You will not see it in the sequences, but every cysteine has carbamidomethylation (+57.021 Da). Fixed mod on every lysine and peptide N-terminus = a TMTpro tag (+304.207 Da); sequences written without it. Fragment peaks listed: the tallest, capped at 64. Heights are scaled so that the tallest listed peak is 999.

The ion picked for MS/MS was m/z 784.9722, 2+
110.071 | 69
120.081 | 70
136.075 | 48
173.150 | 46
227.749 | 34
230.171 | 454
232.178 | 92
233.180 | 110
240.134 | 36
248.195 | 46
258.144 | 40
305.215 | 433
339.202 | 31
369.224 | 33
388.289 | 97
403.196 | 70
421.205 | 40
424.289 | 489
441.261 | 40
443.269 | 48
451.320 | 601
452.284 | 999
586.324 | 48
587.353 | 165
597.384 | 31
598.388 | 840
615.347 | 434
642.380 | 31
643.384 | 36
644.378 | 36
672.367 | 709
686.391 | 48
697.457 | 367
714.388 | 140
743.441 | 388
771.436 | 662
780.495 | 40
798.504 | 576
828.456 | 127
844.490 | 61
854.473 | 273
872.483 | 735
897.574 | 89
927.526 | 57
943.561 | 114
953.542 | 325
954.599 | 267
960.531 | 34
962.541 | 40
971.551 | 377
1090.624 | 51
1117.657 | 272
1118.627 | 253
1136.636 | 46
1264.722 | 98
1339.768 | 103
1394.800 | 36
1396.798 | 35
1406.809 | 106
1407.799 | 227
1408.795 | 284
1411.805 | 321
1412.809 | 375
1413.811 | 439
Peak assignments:
451.320  y1
598.388  y2
697.457  y3
798.504  y4
897.574  y5
954.599  y6
1117.657  y7
452.284  b1
615.347  b2
672.367  b3
771.436  b4
872.483  b5
971.551  b6
1118.627  b7
780.495  y4-H2O
854.473  b5-H2O
953.542  b6-H2O
424.289  a1
587.353  a2
644.378  a3
743.441  a4
844.490  a5
943.561  a6
1090.624  a7
240.134  GVT-H2O internal
258.144  GVT internal
421.205  YGVT internal
120.081  imm. F
136.075  imm. Y
305.215  tag ion
Interpretation: FYGVTVFK (99%)
Mods: only the fixed ones | Precursor mass error: +2.5 ppm | Matched intensity: 72% | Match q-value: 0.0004 | Organism: Homo sapiens | Precursor neutral mass: 1567.930 Da

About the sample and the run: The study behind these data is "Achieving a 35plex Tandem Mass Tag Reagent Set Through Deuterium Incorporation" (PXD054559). The sample under study is from Homo sapiens. Sample conditions: material: cells. The digesting enzyme was trypsin. Fragmentation mode: HCD.